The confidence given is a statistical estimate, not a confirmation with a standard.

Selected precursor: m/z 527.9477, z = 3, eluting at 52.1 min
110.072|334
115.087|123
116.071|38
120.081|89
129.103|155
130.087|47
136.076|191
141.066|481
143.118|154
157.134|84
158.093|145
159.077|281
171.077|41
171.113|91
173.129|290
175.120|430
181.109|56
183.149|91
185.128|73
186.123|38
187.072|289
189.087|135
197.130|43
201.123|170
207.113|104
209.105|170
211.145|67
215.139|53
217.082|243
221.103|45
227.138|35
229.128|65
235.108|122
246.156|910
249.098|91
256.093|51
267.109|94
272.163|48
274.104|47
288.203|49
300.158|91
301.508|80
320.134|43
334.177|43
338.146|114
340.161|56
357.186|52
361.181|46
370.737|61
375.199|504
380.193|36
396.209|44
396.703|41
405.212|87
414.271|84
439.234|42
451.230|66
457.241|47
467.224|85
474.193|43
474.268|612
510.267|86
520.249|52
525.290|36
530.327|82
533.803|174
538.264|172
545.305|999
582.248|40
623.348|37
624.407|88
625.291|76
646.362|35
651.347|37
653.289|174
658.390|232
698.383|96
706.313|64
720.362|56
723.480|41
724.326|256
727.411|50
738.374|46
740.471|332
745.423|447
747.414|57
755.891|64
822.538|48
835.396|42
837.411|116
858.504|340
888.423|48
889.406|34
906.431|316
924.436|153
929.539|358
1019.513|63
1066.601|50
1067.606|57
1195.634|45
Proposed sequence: ADSLEHALSLAVEAR
How sure: secure, 99%
Modified residues: none
Error: +3.4 ppm
Share of listed intensity explained: 71%
Backbone bonds with an ion: 14 of 14
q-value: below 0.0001
Neutral mass: 1580.821 Da
Order taken from the database: none
Fragment matches: y1 +R at 175.120, y2 +A at 246.156, y3 +E at 375.199, y4 +V at 474.268, y5 +A at 545.305, y6 +L at 658.390, y7 +S at 745.423, y8 +L at 858.504, y9 +A at 929.539, y10 +H at 1066.601, y10 2+ at 533.803, y11 +E at 1195.634, y13 2+ +SL at 698.383, y14 2+ +D at 755.891, b2 +AD at 187.072, b3 +S at 274.104, b6 +LEH at 653.289, b7 +A at 724.326, b8 +L at 837.411, b9 +S at 924.436, y1-NH3 at 158.093, y2-NH3 at 229.128, y3-H2O at 357.186, y4-NH3 at 457.241, y7-H2O at 727.411, y10-NH3 2+ at 525.290, b3-H2O at 256.093, b7-H2O at 706.313, b9-H2O at 906.431, b10-H2O at 1019.513, b10-H2O 2+ at 510.267, a2 at 159.077, a6 at 625.291, int AV-CO at 143.118, int AL-CO at 157.134, int AV at 171.113, int SL-CO at 173.129, int HA-CO at 181.109, int AL at 185.128, int SL at 201.123, int HA at 209.105, int EH-H2O at 249.098, int EH at 267.109, int ALS at 272.163, int AVE at 300.158, int EHA-H2O at 320.134, int EHA at 338.146, int LEH at 380.193, int LEHA at 451.230, int SLEH at 467.224, H immonium at 110.072, y10 isotope at 1067.606

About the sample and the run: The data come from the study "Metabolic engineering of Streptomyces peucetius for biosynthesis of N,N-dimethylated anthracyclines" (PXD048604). This one is from Streptomyces peucetius subsp. caesius. Digestion of the proteins employed trypsin. MS2 spectra: HCD, acquired on Q Exactive HF.